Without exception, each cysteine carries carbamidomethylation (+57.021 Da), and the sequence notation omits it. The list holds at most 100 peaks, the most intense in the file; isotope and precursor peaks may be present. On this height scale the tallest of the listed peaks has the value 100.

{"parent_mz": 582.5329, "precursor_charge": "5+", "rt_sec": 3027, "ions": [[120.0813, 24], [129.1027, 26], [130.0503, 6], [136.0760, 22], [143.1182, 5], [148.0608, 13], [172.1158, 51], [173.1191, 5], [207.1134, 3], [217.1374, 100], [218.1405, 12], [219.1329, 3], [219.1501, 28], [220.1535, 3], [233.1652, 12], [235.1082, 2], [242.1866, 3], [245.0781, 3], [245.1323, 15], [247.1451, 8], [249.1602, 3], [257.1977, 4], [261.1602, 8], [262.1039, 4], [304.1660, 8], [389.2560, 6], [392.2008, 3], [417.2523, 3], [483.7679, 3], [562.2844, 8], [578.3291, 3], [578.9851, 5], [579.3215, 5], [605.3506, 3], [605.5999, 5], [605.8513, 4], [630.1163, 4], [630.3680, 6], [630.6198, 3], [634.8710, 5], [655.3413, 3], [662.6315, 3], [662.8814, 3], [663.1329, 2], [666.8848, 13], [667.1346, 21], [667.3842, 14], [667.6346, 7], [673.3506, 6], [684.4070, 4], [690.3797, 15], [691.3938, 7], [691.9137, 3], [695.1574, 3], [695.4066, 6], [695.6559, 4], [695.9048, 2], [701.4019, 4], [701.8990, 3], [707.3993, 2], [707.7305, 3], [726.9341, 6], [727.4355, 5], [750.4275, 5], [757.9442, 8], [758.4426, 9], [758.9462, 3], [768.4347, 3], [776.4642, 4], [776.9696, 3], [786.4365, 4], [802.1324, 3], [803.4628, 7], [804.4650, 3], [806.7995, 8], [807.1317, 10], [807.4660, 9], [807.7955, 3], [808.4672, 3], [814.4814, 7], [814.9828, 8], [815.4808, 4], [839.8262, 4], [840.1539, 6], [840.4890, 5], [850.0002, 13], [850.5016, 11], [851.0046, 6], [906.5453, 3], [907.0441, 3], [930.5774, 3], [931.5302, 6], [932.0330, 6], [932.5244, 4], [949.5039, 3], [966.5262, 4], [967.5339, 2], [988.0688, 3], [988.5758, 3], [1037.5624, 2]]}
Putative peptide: MIFVGIKKKEERADLIAYLKKATNE
Probability correct: 99%
Not ruled out: none in contention
Mods: none; Molecular formula: C132H222N34O37S; Calculated mass: 2907.6256 Da; Matched intensity: 43%; Backbone bonds with an ion: 12 of 24; Taxon: Homo sapiens; Precursor neutral mass: 2907.628 Da
What each peak is: y1 148.0608; y2 262.1039; y5 562.2844; y6 690.3797; y7 803.4628; y8 966.5262; y8^2 483.7679; y9 1037.5624; y15^3 578.9851; y18^3 707.3993; y21^3 806.7995; y22^3 839.8262; b2 245.1323; b3 392.2008; y1-H2O 130.0503; y2-NH3 245.0781; y6-NH3 673.3506; y7-NH3 786.4365; y8-NH3 949.5039; a2 217.1374; internal FVG 304.1660; internal IFVG 417.2523; imm. F 120.0813; imm. Y 136.0760; a2 iso1 218.1405; y15^3 iso1 579.3215; y18^3 iso1 707.7305; y7 iso1 804.4650; y21^3 iso1 807.1317; y21^3 iso2 807.4660; y21^3 iso3 807.7955; y22^3 iso1 840.1539; y22^3 iso2 840.4890; y8 iso1 967.5339

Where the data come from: Sample organism: Homo sapiens. The fragments were produced by HCD.